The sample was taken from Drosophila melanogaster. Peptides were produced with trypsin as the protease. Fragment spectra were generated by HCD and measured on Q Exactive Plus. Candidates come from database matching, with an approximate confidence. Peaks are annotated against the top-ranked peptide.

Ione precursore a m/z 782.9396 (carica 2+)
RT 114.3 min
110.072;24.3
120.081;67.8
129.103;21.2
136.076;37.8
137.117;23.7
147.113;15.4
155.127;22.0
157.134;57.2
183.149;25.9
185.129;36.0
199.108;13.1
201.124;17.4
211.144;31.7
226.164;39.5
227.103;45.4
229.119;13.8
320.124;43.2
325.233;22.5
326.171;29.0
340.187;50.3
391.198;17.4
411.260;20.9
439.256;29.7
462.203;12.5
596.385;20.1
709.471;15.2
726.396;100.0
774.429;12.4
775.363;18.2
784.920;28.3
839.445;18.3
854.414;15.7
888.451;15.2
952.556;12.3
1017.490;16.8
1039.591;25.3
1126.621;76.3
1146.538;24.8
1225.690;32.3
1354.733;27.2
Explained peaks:
155.13: y1 +K(+8)
226.16: y2 +A
325.23: y3 +V
596.39: y6 +SAL
709.47: y7 +I
952.56: y9 +NE
1039.59: y10 +S
1126.62: y11 +S
1225.69: y12 +V
1354.73: y13 +E
726.40: y14^2 +P
211.14: b2 +LP
340.19: b3 +E
439.26: b4 +V
137.12: y1-H2O
183.15: a2
411.26: a4
774.43: precursor-NH3^2
157.13: AL-CO internal
185.13: AL internal
199.11: PE-CO internal
201.12: IS internal
227.10: PE internal
229.12: EV internal
326.17: PEV internal
Rank 1: LPEVSSNEISALVAK(+8) - almost certain, 99%
Elemental formula: C62[13C]6H117N15[15N]2O24
Calculated mass: 1563.8599 Da
Matched intensity: 68%
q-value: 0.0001
Protein match: LD14179p (Dmel\CG17249, Q9W0B6)
Location: 306-320
Observed mass: 1563.865 Da